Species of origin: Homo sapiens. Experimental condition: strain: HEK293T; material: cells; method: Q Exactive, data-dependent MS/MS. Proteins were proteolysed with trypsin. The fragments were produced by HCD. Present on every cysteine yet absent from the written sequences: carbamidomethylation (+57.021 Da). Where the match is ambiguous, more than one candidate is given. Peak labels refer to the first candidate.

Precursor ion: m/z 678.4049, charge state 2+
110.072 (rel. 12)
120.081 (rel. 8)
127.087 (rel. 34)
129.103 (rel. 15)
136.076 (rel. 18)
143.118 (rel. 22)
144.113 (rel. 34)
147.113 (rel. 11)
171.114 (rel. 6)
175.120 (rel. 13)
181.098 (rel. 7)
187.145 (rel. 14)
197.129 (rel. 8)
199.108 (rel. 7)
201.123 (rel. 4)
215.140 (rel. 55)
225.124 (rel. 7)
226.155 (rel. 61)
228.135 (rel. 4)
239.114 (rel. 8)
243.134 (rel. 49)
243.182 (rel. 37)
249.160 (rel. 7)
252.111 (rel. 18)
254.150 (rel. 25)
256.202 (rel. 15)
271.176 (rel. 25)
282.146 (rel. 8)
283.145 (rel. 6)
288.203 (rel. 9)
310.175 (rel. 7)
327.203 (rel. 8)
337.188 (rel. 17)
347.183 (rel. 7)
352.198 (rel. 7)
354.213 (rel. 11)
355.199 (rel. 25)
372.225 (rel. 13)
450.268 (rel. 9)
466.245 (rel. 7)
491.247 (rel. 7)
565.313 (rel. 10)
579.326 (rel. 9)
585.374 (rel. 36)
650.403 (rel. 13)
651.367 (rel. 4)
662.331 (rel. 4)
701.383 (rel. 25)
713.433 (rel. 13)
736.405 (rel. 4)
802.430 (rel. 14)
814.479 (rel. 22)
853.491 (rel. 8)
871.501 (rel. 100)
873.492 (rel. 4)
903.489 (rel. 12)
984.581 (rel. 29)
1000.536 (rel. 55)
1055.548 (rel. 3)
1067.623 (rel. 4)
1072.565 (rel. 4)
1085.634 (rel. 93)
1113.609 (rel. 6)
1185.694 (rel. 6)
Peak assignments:
m/z 175.12: y1 +R
m/z 288.20: y2 +L
m/z 585.37: y5 +PTV
m/z 713.43: y6 +Q
m/z 814.48: y7 +T
m/z 871.50: y8 +G
m/z 984.58: y9 +L
m/z 1085.63: y10 +T
m/z 271.18: b2 +[Carbamyl]-KV
m/z 372.23: b3 +T
m/z 853.49: y8-18
m/z 1067.62: y10-18
m/z 254.15: b2-17
m/z 354.21: b3-18
m/z 355.20: b3-17
m/z 144.11: a1
m/z 243.18: a2
m/z 143.12: int LG-28
m/z 171.11: int LG
m/z 181.10: int PT-18
m/z 187.15: int TL-28
m/z 197.13: int TL-18
m/z 199.11: int PT
m/z 201.12: int VT
m/z 215.14: int TL
Match: [Carbamyl]-KVTLGTQPTVLR
Assignment confidence: medium
Competing matches: K[Carbamyl]VTLGTQPTVLR [very low]
The doubt is over which residue is modified.
Organism: Homo sapiens